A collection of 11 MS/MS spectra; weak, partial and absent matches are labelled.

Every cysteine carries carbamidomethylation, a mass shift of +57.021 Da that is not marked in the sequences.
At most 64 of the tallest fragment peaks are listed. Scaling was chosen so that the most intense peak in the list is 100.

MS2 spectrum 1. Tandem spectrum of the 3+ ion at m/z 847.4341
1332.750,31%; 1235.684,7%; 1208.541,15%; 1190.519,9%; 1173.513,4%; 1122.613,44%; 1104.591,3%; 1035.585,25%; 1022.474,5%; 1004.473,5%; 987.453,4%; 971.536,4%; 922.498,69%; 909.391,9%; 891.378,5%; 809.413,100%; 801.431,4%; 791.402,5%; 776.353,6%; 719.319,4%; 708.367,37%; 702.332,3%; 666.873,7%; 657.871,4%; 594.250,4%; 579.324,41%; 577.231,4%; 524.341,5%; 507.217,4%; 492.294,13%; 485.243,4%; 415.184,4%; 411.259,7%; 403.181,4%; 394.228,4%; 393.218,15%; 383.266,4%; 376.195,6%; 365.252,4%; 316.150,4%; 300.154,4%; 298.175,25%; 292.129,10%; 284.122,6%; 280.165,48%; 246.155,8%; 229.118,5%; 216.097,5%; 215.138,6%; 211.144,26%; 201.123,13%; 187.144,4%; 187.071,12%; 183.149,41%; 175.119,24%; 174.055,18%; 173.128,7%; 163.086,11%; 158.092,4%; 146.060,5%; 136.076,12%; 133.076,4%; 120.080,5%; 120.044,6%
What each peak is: 809.413 = y7, 922.498 = y8, 280.165 = int(PLS-H2O), 1122.613 = y10, 579.324 = y5, 183.149 = int(PL-CO), 708.367 = y6, 1332.750 = y12, 211.144 = int(PL), 1035.585 = y9, 298.175 = int(PLS), 175.119 = y1, 1208.541 = b11, 492.294 = y4, 201.123 = int(SL), 187.071 = int(GE), 163.086 = a1, 292.129 = b2, 909.391 = b8, 1190.519 = b11-H2O, 246.155 = y2, 666.873 = y12++, 173.128 = int(SL-CO), 411.259 = int(PLSL), 776.353 = b7-H2O, 376.195 = y3-NH3, 284.122 = int(GEP), 215.138 = int(IT), 1022.474 = b9, 229.118 = int(LD), 891.378 = b8-H2O, 120.080 = imm. F, 216.097 = int(SQ), 524.341 = int(PLSLI), 791.402 = y7-H2O, 1004.473 = b9-H2O, 403.181 = int(SSLD), 657.871 = y12-H2O++, 187.144 = int(IT-CO), 594.250 = b5, 158.092 = y1-NH3, 507.217 = b4, 415.184 = int(DLGE), 316.150 = int(SLD), 300.154 = int(LGE)
Proposed peptide: W(+3.99)TSQSSLDLGEPLSLITESVFAR
Probability correct: 90%
Alternatives: -
Backbone bonds with an ion: 15 of 22
Measured neutral mass: 2539.280 Da

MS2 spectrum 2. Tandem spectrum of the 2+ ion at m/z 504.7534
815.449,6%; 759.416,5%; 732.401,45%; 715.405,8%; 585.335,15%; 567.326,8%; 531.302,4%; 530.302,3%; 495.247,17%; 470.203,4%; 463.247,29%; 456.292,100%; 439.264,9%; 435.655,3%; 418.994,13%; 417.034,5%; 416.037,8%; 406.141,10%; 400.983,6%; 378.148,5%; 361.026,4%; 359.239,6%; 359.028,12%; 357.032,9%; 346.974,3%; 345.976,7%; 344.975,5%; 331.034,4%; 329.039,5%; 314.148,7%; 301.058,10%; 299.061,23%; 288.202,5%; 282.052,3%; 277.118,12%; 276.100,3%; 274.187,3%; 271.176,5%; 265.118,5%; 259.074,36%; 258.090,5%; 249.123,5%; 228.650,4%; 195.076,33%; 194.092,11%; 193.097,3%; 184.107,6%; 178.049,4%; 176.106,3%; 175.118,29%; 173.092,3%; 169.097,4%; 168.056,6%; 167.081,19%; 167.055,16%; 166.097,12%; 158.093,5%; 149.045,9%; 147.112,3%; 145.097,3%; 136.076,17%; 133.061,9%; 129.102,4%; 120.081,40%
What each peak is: 456.292 = y4, 732.401 = y6, 120.081 = imm. F, 259.074 = b2-NH3, 175.118 = y1, 495.247 = prec-H2O++, 585.335 = y5, 277.118 = int(FE), 406.141 = b3-NH3, 439.264 = y4-NH3, 567.326 = y5-H2O, 359.239 = y3, 271.176 = y2-NH3, 288.202 = y2, 158.093 = y1-NH3, 258.090 = b2-H2O, 249.123 = int(FE-CO), 228.650 = y4++, 169.097 = int(PA), 276.100 = b2
Proposed peptide: QM(+15.99)FEPALR isolated at M+1
Probability correct: 99%
Alternatives: -
Backbone bonds with an ion: 6 of 7
Measured neutral mass: 1007.492 Da (M+1 peak)

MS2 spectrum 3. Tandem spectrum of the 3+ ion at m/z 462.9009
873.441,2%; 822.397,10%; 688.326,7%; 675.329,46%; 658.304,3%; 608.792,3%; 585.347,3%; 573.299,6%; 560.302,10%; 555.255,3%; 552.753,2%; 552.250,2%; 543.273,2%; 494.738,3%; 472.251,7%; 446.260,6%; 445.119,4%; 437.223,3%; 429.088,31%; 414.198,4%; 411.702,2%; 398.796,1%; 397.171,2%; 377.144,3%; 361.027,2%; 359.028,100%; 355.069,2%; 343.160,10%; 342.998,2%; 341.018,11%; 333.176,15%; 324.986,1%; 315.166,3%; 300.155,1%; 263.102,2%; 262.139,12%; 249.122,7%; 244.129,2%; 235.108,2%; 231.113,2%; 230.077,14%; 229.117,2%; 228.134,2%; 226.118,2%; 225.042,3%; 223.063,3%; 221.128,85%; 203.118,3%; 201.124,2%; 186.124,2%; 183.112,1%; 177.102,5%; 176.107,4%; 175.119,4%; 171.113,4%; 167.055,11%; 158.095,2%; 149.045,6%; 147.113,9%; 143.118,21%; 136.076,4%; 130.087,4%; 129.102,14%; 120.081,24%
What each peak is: 143.118 = a2, 688.326 = y6, 472.251 = y4, 573.299 = y5, 175.119 = y1, 171.113 = b2, 608.792 = y11++, 494.738 = y9++, 437.223 = y8++, 552.753 = y10++ 13C, 552.250 = y10++, 873.441 = y8
Proposed peptide: GILDDGKDTPAER
Probability correct: 90%
Alternatives: -
Backbone bonds with an ion: 8 of 12
Measured neutral mass: 1385.681 Da

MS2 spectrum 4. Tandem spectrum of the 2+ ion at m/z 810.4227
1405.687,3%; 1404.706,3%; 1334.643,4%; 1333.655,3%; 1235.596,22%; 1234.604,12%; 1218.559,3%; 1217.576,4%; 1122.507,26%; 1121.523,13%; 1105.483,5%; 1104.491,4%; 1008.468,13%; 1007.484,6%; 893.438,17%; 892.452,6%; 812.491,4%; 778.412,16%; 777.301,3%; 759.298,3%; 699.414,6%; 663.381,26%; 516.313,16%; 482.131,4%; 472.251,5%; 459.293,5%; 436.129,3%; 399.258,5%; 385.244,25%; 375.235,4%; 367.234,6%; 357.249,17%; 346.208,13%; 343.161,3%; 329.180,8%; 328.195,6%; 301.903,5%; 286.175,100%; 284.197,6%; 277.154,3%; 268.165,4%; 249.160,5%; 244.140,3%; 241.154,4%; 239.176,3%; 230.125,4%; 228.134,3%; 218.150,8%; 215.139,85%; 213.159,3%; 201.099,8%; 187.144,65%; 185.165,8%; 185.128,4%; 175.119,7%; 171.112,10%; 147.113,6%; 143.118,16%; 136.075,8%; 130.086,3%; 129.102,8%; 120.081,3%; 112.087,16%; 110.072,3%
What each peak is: 286.175 = b3, 215.139 = b2, 187.144 = a2, 1122.507 = y10, 663.381 = y6, 385.244 = b4, 1235.596 = y11, 357.249 = a4, 893.438 = y8, 143.118 = int(AV-CO), 516.313 = y5, 778.412 = y7, 346.208 = y3, 1008.468 = y9, 171.112 = int(AV), 329.180 = y3-NH3, 185.165 = int(VI-CO), 129.102 = y1-H2O, 218.150 = y2, 328.195 = y3-H2O, 147.113 = y1, 367.234 = b4-H2O, 284.197 = int(LAV), 459.293 = y4, 1105.483 = y10-NH3, 1104.491 = y10-H2O, 1217.576 = y11-H2O, 185.128 = int(LA), 268.165 = b3-H2O, 1334.643 = y12, 1405.687 = y13, 130.086 = y1-NH3, 1218.559 = y11-NH3, 343.161 = int(IND), 228.134 = int(IN), 213.159 = int(VI), 120.081 = imm. F
Proposed peptide: TLAVINDN(+0.98)DFGLQAK
Probability correct: 80%
Alternatives: TLAVIN(+0.98)DNDFGLQAK (prob. 10%)
Measured neutral mass: 1618.831 Da

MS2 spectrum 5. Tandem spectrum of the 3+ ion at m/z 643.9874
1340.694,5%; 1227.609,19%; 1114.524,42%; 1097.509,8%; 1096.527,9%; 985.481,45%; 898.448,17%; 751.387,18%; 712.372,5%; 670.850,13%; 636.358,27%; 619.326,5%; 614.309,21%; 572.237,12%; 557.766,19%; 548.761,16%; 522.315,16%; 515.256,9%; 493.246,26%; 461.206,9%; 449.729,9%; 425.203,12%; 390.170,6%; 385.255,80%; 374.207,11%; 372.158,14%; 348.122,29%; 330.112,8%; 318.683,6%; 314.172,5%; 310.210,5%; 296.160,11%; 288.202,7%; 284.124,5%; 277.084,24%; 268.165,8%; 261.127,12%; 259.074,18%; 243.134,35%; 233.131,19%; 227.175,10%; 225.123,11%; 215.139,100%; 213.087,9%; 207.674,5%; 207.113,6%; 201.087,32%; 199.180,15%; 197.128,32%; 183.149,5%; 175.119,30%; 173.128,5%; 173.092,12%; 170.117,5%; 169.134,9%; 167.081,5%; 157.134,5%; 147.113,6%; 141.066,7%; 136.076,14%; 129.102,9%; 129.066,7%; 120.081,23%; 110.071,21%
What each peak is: 215.139 = a2, 385.255 = y3, 985.481 = y8, 1114.524 = y9, 243.134 = b2, 201.087 = int(AE), 175.119 = y1, 348.122 = int(AEM(+15.99)), 636.358 = y5, 493.246 = y8++, 277.084 = int(EM(+15.99)), 120.081 = imm. F, 110.071 = imm. H, 614.309 = y10++, 1227.609 = y10, 233.131 = int(M(+15.99)L-CO), 557.766 = y9++, 259.074 = int(EM(+15.99)-H2O), 751.387 = y6, 898.448 = y7, 548.761 = y9-H2O++, 522.315 = y4, 199.180 = int(LL-CO), 372.158 = int(EM(+15.99)L-H2O), 670.850 = y11++, 425.203 = b4-H2O, 572.237 = b5-H2O, 173.092 = int(AE-CO), 261.127 = int(M(+15.99)L), 296.160 = b3-H2O, 225.123 = b2-H2O, 227.175 = int(LL), 449.729 = y7++, 461.206 = int(LAEM(+15.99)), 1097.509 = y9-NH3, 330.112 = int(AEM(+15.99)-H2O), 288.202 = y2, 318.683 = y5++, 390.170 = int(EM(+15.99)L), 619.326 = y5-NH3, 314.172 = b3, 1340.694 = y11
Proposed peptide: ELAEM(+15.99)LLESFN(+0.98)NHPLR
Probability correct: 99%
Alternatives: -
Backbone bonds with an ion: 13 of 15
Measured neutral mass: 1928.940 Da

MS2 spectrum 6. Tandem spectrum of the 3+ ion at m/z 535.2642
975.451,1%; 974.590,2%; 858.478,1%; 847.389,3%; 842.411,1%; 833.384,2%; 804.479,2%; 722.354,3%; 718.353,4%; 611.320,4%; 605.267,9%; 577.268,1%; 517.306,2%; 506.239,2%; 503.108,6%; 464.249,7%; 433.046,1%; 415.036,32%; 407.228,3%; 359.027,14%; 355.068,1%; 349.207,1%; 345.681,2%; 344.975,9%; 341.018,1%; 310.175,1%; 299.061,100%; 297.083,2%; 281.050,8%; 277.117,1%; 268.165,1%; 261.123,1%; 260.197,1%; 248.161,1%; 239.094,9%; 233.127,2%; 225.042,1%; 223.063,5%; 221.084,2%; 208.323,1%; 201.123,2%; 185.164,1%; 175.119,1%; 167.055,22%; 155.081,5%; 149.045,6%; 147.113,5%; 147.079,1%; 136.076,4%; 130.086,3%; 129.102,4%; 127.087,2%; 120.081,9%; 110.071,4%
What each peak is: 120.081 = imm. F, 605.267 = b6-H2O, 464.249 = y4, 147.113 = y1, 718.353 = b7-H2O, 129.102 = y1-H2O, 110.071 = imm. H, 136.076 = imm. Y, 611.320 = y5, 130.086 = y1-NH3, 407.228 = y3, 847.389 = b8-H2O, 722.354 = y6-NH3, 310.175 = y2, 975.451 = b9-H2O, 147.079 = y2-NH3++
Proposed peptide: EN(+0.98)GIHAIEQFGPYK
Probability correct: 80%
Alternatives: -
Measured neutral mass: 1602.771 Da

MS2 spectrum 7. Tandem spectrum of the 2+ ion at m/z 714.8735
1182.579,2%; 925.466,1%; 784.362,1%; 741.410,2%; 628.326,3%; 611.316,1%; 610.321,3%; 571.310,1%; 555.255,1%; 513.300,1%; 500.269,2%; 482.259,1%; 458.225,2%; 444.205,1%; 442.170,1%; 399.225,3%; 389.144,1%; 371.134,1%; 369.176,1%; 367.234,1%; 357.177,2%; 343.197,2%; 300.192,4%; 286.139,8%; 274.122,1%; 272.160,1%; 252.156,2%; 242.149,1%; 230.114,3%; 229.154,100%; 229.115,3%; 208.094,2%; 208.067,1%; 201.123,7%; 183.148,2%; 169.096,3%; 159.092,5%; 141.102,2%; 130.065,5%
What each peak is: 229.154 = y2, 286.139 = b3, 201.123 = a2, 159.092 = imm. W, 300.192 = y3, 229.115 = b2, 628.326 = b6, 610.321 = b6-H2O, 169.096 = int(AP), 399.225 = b4, 230.114 = int(TQ), 458.225 = int(TQLD), 741.410 = b7, 343.197 = int(LTQ), 141.102 = int(AP-CO), 1182.579 = b11-H2O, 500.269 = b5, 357.177 = int(QLD), 272.160 = int(GLT), 242.149 = int(QL), 444.205 = int(QLDS), 371.134 = int(DSW-H2O), 389.144 = int(DSW), 925.466 = b9-H2O, 482.259 = b5-H2O
Proposed peptide: DLGLTQLDSWAPL
Probability correct: 99%
Alternatives: -
Backbone bonds with an ion: 8 of 12
Measured neutral mass: 1427.732 Da

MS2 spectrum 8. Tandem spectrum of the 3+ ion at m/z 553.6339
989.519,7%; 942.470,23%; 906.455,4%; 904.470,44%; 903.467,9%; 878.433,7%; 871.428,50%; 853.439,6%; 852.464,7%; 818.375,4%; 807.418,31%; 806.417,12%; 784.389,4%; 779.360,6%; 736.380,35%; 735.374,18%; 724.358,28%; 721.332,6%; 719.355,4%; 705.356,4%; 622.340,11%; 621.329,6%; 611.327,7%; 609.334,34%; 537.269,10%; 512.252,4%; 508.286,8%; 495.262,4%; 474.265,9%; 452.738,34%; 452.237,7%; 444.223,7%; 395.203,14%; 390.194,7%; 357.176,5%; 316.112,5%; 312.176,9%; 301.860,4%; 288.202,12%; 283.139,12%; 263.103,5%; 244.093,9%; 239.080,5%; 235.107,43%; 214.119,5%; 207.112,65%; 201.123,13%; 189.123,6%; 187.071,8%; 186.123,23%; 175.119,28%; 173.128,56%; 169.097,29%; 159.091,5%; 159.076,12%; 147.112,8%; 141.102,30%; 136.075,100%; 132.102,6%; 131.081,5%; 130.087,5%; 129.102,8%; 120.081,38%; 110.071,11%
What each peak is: 609.334 = b11++, 807.418 = b7 13C, 175.119 = y1, 186.123 = a2, 395.203 = b7-NH3++, 806.417 = b7, 110.071 = imm. H, 312.176 = y2, 989.519 = y8, 611.327 = y5, 852.464 = y7, 214.119 = b2, 512.252 = y4, 495.262 = y8++
Proposed peptide: NVNEIVHQLVAEHR isolated at M+1
Probability correct: 99%
Alternatives: -
Backbone bonds with an ion: 8 of 13
Measured neutral mass: 1657.880 Da (M+1 peak)

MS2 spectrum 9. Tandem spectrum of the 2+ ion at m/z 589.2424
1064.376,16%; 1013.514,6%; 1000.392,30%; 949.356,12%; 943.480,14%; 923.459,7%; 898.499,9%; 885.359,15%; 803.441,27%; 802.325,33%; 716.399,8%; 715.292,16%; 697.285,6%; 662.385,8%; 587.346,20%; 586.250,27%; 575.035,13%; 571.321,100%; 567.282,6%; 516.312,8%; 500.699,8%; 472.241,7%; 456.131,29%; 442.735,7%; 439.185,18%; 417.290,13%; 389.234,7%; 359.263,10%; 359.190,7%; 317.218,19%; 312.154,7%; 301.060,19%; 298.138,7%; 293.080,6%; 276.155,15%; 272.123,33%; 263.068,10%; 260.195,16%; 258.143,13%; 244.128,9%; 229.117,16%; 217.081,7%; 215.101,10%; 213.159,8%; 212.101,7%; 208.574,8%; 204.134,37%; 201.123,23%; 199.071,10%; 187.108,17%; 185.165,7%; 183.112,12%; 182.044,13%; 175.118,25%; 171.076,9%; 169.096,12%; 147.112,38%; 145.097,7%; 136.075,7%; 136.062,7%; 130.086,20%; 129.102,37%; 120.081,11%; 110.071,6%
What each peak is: 147.112 = y1, 129.102 = y1-H2O, 802.325 = y6, 1000.392 = y8-CH4SO, 586.250 = y4, 201.123 = a2, 130.086 = y1-NH3, 439.185 = y3, 1064.376 = y8, 715.292 = y5, 229.117 = b2, 885.359 = y7-CH4SO, 276.155 = y2, 258.143 = y2-H2O, 949.356 = y7, 120.081 = imm. F, 312.154 = b3-CH4SO, 697.285 = y5-H2O
Proposed peptide: IDM(+15.99)SEFM(+31.99)EK
Probability correct: 90%
Alternatives: -
Backbone bonds with an ion: 8 of 8
Measured neutral mass: 1176.470 Da

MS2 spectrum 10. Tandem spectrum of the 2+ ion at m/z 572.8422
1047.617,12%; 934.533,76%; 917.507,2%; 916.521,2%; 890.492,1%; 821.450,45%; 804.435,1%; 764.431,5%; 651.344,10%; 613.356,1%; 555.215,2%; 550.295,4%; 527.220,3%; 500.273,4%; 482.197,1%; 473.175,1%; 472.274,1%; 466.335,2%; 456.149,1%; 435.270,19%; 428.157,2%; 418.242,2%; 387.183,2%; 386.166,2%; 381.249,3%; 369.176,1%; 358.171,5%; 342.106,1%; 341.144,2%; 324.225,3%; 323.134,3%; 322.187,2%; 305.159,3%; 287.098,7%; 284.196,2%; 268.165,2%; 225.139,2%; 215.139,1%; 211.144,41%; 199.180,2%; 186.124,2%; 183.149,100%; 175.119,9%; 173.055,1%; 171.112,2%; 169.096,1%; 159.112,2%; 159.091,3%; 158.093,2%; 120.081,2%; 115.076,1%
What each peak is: 183.149 = a2, 934.533 = y8, 821.450 = y7, 211.144 = b2, 435.270 = y3, 1047.617 = y9, 651.344 = y5, 175.119 = y1, 764.431 = y6, 550.295 = y4, 324.225 = b3, 305.159 = y2-NH3, 381.249 = b4, 120.081 = imm. F, 916.521 = y8-H2O, 284.196 = int(ILG), 322.187 = y2, 171.112 = int(LG), 418.242 = y3-NH3, 917.507 = y8-NH3, 158.093 = y1-NH3, 215.139 = int(LT)
Proposed peptide: PILGLTDIFR
Probability correct: 99%
Alternatives: -
Backbone bonds with an ion: 9 of 9
Measured neutral mass: 1143.670 Da

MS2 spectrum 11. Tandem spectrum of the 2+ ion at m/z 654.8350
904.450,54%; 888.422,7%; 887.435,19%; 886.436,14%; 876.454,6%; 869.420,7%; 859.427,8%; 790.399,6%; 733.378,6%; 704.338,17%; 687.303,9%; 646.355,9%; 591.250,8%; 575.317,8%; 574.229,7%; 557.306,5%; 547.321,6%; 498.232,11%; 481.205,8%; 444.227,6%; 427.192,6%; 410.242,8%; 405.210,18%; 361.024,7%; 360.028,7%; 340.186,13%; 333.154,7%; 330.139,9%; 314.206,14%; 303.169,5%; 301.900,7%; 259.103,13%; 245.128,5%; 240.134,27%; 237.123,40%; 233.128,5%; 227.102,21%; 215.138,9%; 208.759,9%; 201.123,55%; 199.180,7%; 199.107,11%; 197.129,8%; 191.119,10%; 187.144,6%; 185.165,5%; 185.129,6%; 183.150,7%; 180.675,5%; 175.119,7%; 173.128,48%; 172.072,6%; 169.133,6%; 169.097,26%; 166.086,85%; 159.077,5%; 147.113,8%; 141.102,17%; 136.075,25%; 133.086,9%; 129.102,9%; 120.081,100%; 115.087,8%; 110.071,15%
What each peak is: 120.081 = imm. F, 166.086 = y1, 201.123 = b2, 904.450 = b10, 173.128 = a2, 237.123 = y2, 240.134 = int(PAA), 169.097 = int(PA), 887.435 = b10-NH3, 405.210 = y4, 141.102 = int(PA-CO), 886.436 = b10-H2O, 314.206 = b3, 259.103 = int(SGN), 330.139 = int(ASGN), 646.355 = b7, 575.317 = b6, 410.242 = b5-H2O, 333.154 = int(GGFA), 172.072 = int(GN), 790.399 = b9, 876.454 = a10, 733.378 = b8, 547.321 = a6, 159.077 = int(AS), 557.306 = b6-H2O
Proposed peptide: SLIGGFASGNPAAF
Probability correct: 99%
Alternatives: -
Backbone bonds with an ion: 9 of 13
Measured neutral mass: 1307.655 Da

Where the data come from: Enzymatic digestion was performed using trypsin. Instrument and fragmentation method: Q Exactive, HCD.